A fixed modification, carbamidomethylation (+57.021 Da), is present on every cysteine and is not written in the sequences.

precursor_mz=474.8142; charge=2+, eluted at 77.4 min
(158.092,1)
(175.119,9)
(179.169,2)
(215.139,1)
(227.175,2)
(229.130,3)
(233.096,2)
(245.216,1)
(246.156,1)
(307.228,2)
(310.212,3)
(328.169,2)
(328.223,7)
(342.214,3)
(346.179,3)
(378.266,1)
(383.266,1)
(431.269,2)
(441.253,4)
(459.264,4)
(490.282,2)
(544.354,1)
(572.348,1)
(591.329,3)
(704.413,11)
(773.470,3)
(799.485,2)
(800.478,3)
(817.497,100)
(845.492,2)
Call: [Dimethyl:2H(4)]-VLLTMIAR (prob. 90%)
Mods: a deuterated dimethyl label on the N-terminus
Molecular formula: C43H77[2H]4N11O10S
Error: -0.1 ppm
Matched intensity: 90%
Bond coverage: 6 of 7
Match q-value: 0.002
From protein: Vesicle-trafficking protein SEC22b (Sec22b, O08547)
Neutral mass: 947.614 Da
Marked peaks: 158.09 is y1-NH3 | 175.12 is y1 | 215.14 is internal-LT | 227.18 is internal-LL | 229.13 is y2-NH3 | 233.10 is internal-TM | 245.22 is b2 | 246.16 is y2 | 310.21 is internal-LLT-H2O | 328.17 is internal-LTM-H2O | 328.22 is internal-LLT | 342.21 is y3-NH3 | 346.18 is internal-LTM | 459.26 is internal-LLTM | 490.28 is y4 | 591.33 is y5 | 704.41 is y6 | 799.49 is y7-H2O | 800.48 is y7-NH3 | 817.50 is y7

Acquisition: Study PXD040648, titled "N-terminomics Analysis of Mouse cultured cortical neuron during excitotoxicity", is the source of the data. The biological source of the sample is Mus musculus. Recorded for this sample: strain: C57BL/6; material: primary cortical neurons (embryonic, 7 days in vitro); medium: neurobasal medium with B27; extract: N-terminal peptide enrichment (TAILS); fraction: fraction 1. The peptides come from proteins digested with trypsin. Instrument: LTQ Orbitrap, HCD.